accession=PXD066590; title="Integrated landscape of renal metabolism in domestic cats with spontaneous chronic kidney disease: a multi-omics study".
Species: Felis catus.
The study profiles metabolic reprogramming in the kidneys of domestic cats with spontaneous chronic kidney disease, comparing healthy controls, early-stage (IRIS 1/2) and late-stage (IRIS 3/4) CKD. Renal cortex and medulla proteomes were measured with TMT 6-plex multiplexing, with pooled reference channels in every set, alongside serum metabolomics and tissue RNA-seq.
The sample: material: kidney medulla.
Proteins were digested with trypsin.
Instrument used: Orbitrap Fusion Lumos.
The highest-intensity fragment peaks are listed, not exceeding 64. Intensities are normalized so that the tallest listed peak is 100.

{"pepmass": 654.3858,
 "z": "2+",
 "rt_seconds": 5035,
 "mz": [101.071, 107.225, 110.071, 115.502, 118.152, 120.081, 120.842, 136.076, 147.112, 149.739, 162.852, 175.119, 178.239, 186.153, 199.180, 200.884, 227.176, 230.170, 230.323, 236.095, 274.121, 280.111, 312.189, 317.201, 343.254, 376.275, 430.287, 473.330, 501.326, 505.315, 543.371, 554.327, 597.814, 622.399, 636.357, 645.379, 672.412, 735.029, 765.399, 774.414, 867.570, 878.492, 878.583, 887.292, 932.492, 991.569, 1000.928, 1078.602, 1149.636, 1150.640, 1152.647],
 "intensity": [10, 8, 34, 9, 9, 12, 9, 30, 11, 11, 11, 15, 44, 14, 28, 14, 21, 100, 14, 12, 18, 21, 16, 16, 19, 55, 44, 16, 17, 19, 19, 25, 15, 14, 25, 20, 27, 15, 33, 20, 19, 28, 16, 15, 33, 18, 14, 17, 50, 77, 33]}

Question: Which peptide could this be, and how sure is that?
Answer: (tmt)-SLLEMEK(tmt)
Certainty: secure, 99%

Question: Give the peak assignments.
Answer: 230.170 is intact tag; 317.201 is b(1); 376.275 is y(1); 430.287 is b(2); 505.315 is y(2); 543.371 is b(3); 636.357 is y(3); 645.379 is prec-H2O++; 672.412 is b(4); 765.399 is y(4); 878.492 is y(5); 932.492 is b(6); 991.569 is y(6)

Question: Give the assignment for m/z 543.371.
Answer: The m/z 543.371 peak is b(3), meaning the first 3 residues (SLL), charge 1+.